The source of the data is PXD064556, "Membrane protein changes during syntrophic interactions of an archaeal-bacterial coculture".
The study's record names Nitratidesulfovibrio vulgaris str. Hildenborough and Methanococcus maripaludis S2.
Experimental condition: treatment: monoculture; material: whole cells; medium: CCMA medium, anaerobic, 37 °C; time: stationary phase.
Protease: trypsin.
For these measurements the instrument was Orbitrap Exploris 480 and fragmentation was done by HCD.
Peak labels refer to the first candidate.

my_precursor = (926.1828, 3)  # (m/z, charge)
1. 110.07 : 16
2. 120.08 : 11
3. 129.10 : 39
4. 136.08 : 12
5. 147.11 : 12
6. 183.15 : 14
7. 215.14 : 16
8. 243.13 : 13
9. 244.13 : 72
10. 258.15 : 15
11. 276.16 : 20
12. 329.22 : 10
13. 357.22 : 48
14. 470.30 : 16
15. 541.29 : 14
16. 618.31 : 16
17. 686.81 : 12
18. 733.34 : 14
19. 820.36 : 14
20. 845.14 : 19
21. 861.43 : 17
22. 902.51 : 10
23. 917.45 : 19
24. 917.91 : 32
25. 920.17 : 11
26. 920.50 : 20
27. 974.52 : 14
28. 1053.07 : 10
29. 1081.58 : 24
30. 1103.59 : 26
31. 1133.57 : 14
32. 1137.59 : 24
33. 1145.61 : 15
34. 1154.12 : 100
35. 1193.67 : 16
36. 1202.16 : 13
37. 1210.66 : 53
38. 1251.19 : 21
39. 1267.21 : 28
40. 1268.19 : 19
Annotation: y1-H2O at 129.10, Imm-Y at 136.08, y1 at 147.11, int(IT) at 215.14, b3 at 244.13, y2-H2O at 258.15, y2 at 276.16, a4 at 329.22, b4 at 357.22, b5 at 470.30, y5 at 618.31, y6 at 733.34, y21^3+ at 845.14, y7 at 861.43, prec-H2O^3+ at 920.17, prec-NH3^3+ at 920.50, y8 at 974.52, y17^2+ at 1053.07, y18^2+ at 1103.59, y9 at 1137.59, y19-NH3^2+ at 1145.61, y19^2+ at 1154.12, b21^2+ at 1193.67, y20-NH3^2+ at 1202.16, y20^2+ at 1210.66, b22^2+ at 1251.19, y21^2+ at 1267.21
Peptide candidates:
  SGVLITTINERDVIKYLKDQVDEK (confidence 0.99)
Formula: C122H206N32O41
Theoretical neutral mass: 2775.5018 Da
Error: +8.9 ppm
Matched intensity: 76%
Cleavages seen: 13 of 23
From protein: CBS domain (MMP1252, Q6LXU5)
Taxon: Methanococcus maripaludis